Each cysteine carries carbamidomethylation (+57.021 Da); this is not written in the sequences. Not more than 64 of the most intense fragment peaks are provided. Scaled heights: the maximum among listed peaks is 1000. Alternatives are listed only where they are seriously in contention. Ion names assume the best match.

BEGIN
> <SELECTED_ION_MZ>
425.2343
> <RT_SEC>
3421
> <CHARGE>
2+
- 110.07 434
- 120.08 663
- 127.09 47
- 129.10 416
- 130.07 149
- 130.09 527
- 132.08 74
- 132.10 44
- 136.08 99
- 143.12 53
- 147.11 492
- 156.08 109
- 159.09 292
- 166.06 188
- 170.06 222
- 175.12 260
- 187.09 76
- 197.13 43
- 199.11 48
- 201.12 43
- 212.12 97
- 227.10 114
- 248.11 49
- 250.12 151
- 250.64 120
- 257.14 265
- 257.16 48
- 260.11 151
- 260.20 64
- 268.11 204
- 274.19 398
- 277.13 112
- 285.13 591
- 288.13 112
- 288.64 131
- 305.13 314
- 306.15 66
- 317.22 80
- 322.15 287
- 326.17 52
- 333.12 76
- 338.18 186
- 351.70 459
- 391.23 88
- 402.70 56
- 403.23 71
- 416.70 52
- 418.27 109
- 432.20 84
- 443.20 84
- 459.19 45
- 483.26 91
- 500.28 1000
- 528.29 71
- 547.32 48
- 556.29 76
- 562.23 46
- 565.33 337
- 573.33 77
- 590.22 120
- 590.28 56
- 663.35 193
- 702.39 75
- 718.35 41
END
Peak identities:
147.11 → y1
260.20 → y2
317.22 → y3
418.27 → y4
565.33 → y5
702.39 → y6
351.70 → y6 2+
285.13 → b2
432.20 → b3
129.10 → y1-H2O
130.09 → y1-NH3
201.12 → y4-NH3 2+
547.32 → y5-H2O
257.14 → a2
443.20 → internal-HFTG
110.07 → imm(H)
120.08 → imm(F)
Peptide: FHFTGIK
Estimated probability: 99%
Close rivals: nothing close
Formula: C42H60N10O9 | Bond coverage: 6 of 6 | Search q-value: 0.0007 | Observed mass: 848.454 Da | Stretches of unproven order: none

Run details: This sample is of Bos taurus origin. Recorded for this sample: material: rod outer segment membranes. Protease for the digest: trypsin. How were the spectra acquired? On Orbitrap Exploris 480, using HCD.